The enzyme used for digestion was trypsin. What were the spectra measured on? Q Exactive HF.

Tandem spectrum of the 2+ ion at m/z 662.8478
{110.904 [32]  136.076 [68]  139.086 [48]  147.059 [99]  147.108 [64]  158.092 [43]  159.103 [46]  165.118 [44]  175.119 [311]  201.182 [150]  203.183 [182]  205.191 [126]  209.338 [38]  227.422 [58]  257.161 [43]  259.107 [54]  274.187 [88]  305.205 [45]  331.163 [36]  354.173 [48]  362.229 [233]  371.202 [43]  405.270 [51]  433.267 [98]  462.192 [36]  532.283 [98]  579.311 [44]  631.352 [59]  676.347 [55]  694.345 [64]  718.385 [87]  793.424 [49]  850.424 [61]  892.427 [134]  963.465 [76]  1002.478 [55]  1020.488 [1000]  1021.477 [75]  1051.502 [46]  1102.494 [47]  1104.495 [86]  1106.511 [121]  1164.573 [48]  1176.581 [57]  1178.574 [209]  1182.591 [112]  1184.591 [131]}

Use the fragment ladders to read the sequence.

In neutral form, the 2+ precursor at m/z 662.8478 has a mass of 1323.681 Da.

The y ladder begins at 19.018 (water plus a proton) and is read from the C-terminus:
y1 175.119: +156.101 = R
y2 274.187: +99.068 = V
y ion 532.283: +258.096 = tentatively E + E
y ion 631.352: +99.069 = V
y ion 718.385: +87.033 = S
y ion 892.427: +174.042 = unidentified residues
y ion 963.465: +71.038 = A
Delta mass, final y ion to intact peptide (MH+): 361.22 = G with the terminal +304.21

For the b series, read from the N-terminus and start from a proton (1.007):
b1 362.229: +361.222 = G with the terminal +304.21
b2 433.267: +71.038 = A
b4 694.345: +261.078 = a gap, perhaps C(+57.02) + T, or M(+15.99) + N
b5 793.424: +99.079 = V
b ion 1051.502: +258.078 = tentatively E + E
(MH+ - H2O) less the final b ion: 255.18 = a gap, perhaps R + V

Partial sequence: (itraq8)-GA[gap 174.042]SV[gap 258.078]VR.

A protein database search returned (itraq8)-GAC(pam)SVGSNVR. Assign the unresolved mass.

Gap 174.042 -> C(pam) (174.046)
Gap 258.078 -> GSN (258.096)
The peptide's calculated mass is 1323.687 Da.

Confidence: 0.90
Marked peaks:
* 158.092 = y1-NH3
* 175.119 = y1
* 257.161 = y2-NH3
* 274.187 = y2
* 331.163 = int(SVGS)
* 362.229 = b1
* 371.202 = y3-NH3
* 405.270 = a2
* 433.267 = b2
* 532.283 = y5
* 579.311 = a3
* 631.352 = y6
* 676.347 = b4-H2O
* 694.345 = b4
* 718.385 = y7
* 793.424 = b5
* 850.424 = b6
* 892.427 = y8
* 963.465 = y9
* 1051.502 = b8